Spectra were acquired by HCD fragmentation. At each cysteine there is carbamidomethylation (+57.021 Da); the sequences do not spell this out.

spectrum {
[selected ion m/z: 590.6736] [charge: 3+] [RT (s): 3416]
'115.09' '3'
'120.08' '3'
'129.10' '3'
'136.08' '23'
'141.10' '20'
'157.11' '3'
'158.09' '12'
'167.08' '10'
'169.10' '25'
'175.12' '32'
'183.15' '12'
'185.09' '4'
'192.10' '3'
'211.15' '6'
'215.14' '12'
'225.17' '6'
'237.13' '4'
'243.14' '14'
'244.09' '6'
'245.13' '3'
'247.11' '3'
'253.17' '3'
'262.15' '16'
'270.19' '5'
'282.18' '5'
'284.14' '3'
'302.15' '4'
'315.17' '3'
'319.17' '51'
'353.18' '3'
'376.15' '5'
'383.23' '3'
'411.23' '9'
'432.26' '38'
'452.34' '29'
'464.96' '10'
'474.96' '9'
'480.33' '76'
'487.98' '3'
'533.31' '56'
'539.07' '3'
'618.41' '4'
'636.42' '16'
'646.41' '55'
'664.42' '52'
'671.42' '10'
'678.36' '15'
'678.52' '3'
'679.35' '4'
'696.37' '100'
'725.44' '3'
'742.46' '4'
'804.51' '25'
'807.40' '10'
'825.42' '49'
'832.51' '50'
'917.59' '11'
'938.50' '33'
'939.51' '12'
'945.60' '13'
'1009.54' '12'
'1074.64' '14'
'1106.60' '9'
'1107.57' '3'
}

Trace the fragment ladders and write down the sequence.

With a charge of 3+, the precursor at m/z 590.6736 amounts to 1768.999 Da as a neutral molecule.

From a start of water plus a proton (19.018), the y ions read from the C-terminal end:
y1 175.12: +156.10 = R
y2 262.15: +87.03 = S
y3 319.17: +57.02 = G
y4 432.26: +113.09 = L/I
y5 533.31: +101.05 = T
y6 696.37: +163.06 = Y
y7 825.42: +129.05 = E
y8 938.50: +113.08 = L/I
y9 1009.54: +71.04 = A
y10 1106.60: +97.06 = P
From the end of the y ladder to the whole peptide (MH+): 663.41 = an open gap

b-ion ladder, read starting at the N-terminus, from a single proton (1.007):
b2 270.19: +269.18 = possibly L/I + R (order not shown)
b4 480.33: +210.14 = possibly L/I + P (order not shown)
b6 664.42: +184.09 = possibly P + S (order not shown)
b8 832.51: +168.09 = possibly A + P (order not shown)
b9 945.60: +113.09 = L/I
b10 1074.64: +129.04 = E

Sequence with mass gaps: (269.18 Da)(210.14 Da)(184.09 Da)PALEYTLGSR. Each L may be isoleucine.

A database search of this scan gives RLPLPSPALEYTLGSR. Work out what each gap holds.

269.18: RL, 269.185 by calculation
210.14: PL, 210.137 by calculation
184.09: PS, 184.085 by calculation
Its calculated mass is 1768.984 Da, and the precursor gives 1768.999.

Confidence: very strong
Ions assigned: Y immonium (136.08), internal PA-28 (141.10), y1-18 (157.11), y1-17 (158.09), internal PS-18 (167.08), internal PA (169.10), y1 (175.12), internal LP-28 (183.15), internal PS (185.09), internal LP (211.15), internal TL (215.14), internal LE (243.14), y2-17 (245.13), b2-17 (253.17), y2 (262.15), b2 (270.19), internal PAL (282.18), y3-17 (302.15), y3 (319.17), internal PSPA (353.18), internal PALE (411.23), y4 (432.26), a4 (452.34), b4 (480.33), y5 (533.31), a6 (636.42), b6-18 (646.41), b6 (664.42), y6-18 (678.36), y6 (696.37), a8 (804.51), y7-18 (807.40), y7 (825.42), b8 (832.51), y8 (938.50), b9 (945.60), y9 (1009.54), b10 (1074.64), y10 (1106.60)